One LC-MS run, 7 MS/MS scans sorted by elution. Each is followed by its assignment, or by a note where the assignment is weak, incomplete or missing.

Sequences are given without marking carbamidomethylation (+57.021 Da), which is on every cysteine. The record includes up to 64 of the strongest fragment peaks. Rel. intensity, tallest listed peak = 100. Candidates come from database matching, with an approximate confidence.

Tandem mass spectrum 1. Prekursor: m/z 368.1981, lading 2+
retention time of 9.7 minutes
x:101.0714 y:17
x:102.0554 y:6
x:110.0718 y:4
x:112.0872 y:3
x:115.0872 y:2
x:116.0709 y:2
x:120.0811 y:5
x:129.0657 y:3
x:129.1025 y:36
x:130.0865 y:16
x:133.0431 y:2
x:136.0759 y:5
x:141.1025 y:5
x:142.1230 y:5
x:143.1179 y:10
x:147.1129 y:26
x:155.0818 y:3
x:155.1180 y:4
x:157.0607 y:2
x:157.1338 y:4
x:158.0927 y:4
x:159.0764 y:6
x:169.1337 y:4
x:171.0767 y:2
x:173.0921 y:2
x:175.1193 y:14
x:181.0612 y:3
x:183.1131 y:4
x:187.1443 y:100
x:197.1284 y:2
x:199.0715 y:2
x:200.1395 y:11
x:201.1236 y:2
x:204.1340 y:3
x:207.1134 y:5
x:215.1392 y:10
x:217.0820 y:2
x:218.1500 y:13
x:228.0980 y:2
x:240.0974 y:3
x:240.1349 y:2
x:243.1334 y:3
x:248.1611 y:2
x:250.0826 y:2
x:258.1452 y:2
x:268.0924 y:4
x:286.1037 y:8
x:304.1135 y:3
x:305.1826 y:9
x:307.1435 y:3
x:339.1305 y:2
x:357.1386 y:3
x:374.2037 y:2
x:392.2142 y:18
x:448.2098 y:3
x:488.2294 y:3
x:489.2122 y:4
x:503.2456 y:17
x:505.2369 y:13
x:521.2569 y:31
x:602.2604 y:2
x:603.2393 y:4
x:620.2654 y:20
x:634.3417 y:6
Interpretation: TLESSAK
Certainty: secure
Modified residues: none
Intensity explained: 63%
Bond coverage: 6 of 6
Measured neutral mass: 734.382 Da
Peak annotations: 102.0554 Imm-E | 129.1025 y1-H2O+ | 130.0865 y1-NH3+ | 147.1129 y1+ | 159.0764 internal SA | 187.1443 a2+ | 197.1284 b2-H2O+ | 199.0715 internal ES-H2O | 200.1395 y2-H2O+ | 201.1236 y2-NH3+ | 215.1392 b2+ | 217.0820 internal ES | 218.1500 y2+ | 243.1334 internal LE | 286.1037 internal ESS-H2O | 304.1135 internal ESS | 305.1826 y3+ | 374.2037 y4-H2O+ | 392.2142 y4+ | 503.2456 y5-H2O+ | 521.2569 y5+ | 634.3417 y6+

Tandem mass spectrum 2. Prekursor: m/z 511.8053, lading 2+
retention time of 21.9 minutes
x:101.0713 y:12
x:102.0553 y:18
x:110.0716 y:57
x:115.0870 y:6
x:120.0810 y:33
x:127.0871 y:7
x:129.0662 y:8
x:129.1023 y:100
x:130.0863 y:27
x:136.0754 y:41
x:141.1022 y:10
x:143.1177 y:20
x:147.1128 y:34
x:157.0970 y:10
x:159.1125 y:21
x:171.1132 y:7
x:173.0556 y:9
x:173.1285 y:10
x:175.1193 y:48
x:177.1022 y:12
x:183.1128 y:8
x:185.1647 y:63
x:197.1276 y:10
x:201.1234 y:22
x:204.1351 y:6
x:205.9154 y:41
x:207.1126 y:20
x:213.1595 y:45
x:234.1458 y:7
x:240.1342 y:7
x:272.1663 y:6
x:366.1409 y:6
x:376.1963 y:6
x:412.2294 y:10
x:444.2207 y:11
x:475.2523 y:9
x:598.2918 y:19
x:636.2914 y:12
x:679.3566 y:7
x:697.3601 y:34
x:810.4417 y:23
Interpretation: VLIVADHQK
Certainty: probable
Modified residues: none
Intensity explained: 50%
Bond coverage: 5 of 8
Measured neutral mass: 1021.596 Da
Peak annotations: 101.0713 Imm-Q | 110.0716 Imm-H | 129.1023 y1-H2O+ | 130.0863 y1-NH3+ | 147.1128 y1+ | 185.1647 a2+ | 213.1595 b2+ | 412.2294 y3+ | 598.2918 y5+ | 679.3566 y6-H2O+ | 697.3601 y6+ | 810.4417 y7+

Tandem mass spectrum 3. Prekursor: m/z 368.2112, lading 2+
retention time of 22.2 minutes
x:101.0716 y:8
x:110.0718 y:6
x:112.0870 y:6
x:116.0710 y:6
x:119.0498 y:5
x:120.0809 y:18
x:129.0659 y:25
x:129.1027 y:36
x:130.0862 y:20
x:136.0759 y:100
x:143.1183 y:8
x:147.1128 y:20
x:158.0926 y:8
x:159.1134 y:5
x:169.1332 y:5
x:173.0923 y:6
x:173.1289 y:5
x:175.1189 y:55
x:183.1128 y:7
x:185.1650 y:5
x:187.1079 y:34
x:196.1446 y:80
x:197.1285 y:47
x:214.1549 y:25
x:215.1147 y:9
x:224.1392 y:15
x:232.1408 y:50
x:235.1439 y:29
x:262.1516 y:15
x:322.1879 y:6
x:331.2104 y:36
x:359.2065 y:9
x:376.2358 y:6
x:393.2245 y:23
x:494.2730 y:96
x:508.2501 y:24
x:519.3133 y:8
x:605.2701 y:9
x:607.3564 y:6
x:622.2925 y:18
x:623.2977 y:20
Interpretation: GAYLVGR
Certainty: uncertain
Measured neutral mass: 734.408 Da
Peak annotations: 101.0716 a2+ | 112.0870 Imm-R-NH3 | 129.0659 b2+ | 136.0759 Imm-Y | 158.0926 y1-NH3+ | 175.1189 y1+ | 215.1147 y2-NH3+ | 232.1408 y2+ | 331.2104 y3+ | 359.2065 p-H2O++ | 607.3564 y5+

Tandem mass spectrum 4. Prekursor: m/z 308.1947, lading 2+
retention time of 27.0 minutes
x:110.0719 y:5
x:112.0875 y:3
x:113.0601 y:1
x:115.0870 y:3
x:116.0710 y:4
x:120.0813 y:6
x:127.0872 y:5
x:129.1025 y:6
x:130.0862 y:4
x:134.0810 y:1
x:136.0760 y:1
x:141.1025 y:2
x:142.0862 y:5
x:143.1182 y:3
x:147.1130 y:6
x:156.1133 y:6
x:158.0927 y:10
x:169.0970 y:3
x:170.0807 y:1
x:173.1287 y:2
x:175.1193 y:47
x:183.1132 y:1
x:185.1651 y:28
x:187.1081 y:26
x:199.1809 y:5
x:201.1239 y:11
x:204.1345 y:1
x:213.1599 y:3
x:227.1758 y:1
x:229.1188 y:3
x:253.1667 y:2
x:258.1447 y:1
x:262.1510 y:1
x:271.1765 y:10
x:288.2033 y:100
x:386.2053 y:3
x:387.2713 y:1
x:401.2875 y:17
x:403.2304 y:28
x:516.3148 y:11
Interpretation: VLAAGGK
Certainty: uncertain
Measured neutral mass: 614.375 Da
Peak annotations: 129.1025 y1-H2O+ | 130.0862 y1-NH3+ | 147.1130 y1+ | 185.1651 a2+ | 187.1081 y2-NH3+ | 204.1345 y2+ | 213.1599 b2+ | 386.2053 y5-NH3+ | 403.2304 y5+ | 516.3148 y6+

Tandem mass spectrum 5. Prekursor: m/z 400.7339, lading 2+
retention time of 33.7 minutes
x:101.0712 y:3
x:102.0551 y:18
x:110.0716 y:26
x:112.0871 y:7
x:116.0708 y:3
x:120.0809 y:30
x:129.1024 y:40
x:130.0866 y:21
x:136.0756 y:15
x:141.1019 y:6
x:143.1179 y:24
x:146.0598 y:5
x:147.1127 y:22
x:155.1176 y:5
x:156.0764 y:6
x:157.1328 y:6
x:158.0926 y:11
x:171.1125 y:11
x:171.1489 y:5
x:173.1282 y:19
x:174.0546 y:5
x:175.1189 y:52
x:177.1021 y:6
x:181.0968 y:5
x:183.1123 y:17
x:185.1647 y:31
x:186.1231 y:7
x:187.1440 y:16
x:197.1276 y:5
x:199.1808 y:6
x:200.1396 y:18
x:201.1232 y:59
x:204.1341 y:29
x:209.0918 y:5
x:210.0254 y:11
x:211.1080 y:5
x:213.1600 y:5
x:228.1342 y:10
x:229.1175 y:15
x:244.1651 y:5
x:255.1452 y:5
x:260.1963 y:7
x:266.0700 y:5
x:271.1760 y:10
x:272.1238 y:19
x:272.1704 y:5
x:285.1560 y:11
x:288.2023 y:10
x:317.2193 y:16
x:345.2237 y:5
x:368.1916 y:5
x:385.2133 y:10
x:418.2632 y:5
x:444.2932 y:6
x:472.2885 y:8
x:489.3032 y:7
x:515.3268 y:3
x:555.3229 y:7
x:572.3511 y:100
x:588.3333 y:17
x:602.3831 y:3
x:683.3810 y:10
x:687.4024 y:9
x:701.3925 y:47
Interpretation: VEGLNLR
Certainty: probable
Modified residues: none
Intensity explained: 39%
Bond coverage: 5 of 6
Measured neutral mass: 799.453 Da
Peak annotations: 102.0551 Imm-E | 112.0871 Imm-R-NH3 | 158.0926 y1-NH3+ | 175.1189 y1+ | 201.1232 a2+ | 211.1080 b2-H2O+ | 229.1175 b2+ | 271.1760 y2-NH3+ | 285.1560 internal GLN | 288.2023 y2+ | 515.3268 y4+ | 555.3229 y5-NH3+ | 572.3511 y5+ | 683.3810 y6-H2O+ | 701.3925 y6+

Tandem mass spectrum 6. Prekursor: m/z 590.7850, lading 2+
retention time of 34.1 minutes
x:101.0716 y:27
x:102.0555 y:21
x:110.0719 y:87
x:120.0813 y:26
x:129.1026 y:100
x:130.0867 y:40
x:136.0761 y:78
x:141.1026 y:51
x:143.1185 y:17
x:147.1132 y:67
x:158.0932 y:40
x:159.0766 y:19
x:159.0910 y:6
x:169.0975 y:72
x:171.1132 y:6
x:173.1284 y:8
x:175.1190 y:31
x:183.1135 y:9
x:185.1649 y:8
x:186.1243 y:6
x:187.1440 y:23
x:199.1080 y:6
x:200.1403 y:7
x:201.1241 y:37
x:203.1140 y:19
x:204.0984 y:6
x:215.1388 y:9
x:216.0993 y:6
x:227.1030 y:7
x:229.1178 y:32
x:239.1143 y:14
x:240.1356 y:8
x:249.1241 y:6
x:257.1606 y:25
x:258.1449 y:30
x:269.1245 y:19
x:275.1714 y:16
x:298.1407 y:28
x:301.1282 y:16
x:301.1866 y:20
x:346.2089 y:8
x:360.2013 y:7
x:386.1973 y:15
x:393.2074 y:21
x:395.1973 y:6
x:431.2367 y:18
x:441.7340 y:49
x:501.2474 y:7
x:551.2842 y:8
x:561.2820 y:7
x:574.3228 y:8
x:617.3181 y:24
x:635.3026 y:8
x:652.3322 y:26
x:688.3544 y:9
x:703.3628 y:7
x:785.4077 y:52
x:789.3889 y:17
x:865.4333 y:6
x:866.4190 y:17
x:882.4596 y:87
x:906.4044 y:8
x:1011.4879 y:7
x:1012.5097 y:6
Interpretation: IDYHTFEQK
Certainty: probable
Modified residues: none
Intensity explained: 45%
Bond coverage: 6 of 8
Measured neutral mass: 1179.555 Da
Peak annotations: 101.0716 Imm-Q | 102.0555 Imm-E | 110.0719 Imm-H | 120.0813 Imm-F | 129.1026 y1-H2O+ | 130.0867 y1-NH3+ | 136.0761 Imm-Y | 147.1132 y1+ | 201.1241 a2+ | 229.1178 b2+ | 257.1606 y2-H2O+ | 258.1449 y2-NH3+ | 275.1714 y2+ | 395.1973 y6++ | 551.2842 y4+ | 635.3026 y5-NH3+ | 652.3322 y5+ | 789.3889 y6+ | 906.4044 b7+

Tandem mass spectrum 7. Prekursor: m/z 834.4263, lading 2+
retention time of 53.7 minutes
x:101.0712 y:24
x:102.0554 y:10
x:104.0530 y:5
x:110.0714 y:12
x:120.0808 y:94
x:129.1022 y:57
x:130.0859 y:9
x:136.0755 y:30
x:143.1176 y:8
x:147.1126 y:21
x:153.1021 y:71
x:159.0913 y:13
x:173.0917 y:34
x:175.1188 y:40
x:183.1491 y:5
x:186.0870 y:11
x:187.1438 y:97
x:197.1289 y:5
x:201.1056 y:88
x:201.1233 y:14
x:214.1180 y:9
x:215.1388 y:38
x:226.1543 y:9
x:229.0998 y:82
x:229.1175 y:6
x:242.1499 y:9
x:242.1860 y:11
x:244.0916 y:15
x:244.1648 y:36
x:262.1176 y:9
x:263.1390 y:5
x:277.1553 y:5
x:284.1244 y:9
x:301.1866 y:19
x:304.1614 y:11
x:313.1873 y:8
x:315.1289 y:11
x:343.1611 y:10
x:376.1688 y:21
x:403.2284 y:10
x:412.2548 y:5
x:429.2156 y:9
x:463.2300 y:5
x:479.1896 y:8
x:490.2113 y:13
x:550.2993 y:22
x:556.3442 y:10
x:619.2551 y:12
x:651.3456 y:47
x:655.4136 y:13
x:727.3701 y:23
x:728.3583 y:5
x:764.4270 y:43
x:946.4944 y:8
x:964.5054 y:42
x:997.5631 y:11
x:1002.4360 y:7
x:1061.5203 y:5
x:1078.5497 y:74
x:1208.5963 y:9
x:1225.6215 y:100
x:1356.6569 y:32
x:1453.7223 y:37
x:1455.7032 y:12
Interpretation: TLPMFNEALTFVER
Certainty: secure
Modified residues: none
Intensity explained: 67%
Bond coverage: 11 of 13
Measured neutral mass: 1666.838 Da
Peak annotations: 102.0554 Imm-E | 104.0530 Imm-M | 120.0808 Imm-F | 175.1188 y1+ | 187.1438 a2+ | 197.1289 b2-H2O+ | 201.1056 internal PM-CO | 201.1233 internal VE-CO | 215.1388 b2+ | 229.0998 internal PM | 229.1175 internal VE | 244.0916 internal NE | 262.1176 internal FN | 304.1614 y2+ | 315.1289 internal NEA | 376.1688 internal PMF | 403.2284 y3+ | 490.2113 internal PMFN | 550.2993 y4+ | 619.2551 internal PMFNE | 651.3456 y5+ | 727.3701 y12++ | 764.4270 y6+ | 946.4944 y8-H2O+ | 964.5054 y8+ | 1061.5203 y9-NH3+ | 1078.5497 y9+ | 1208.5963 y10-NH3+ | 1225.6215 y10+ | 1356.6569 y11+ | 1453.7223 y12+

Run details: The proteins had been digested by trypsin. Precursors were fragmented using HCD; instrument: Q Exactive HF.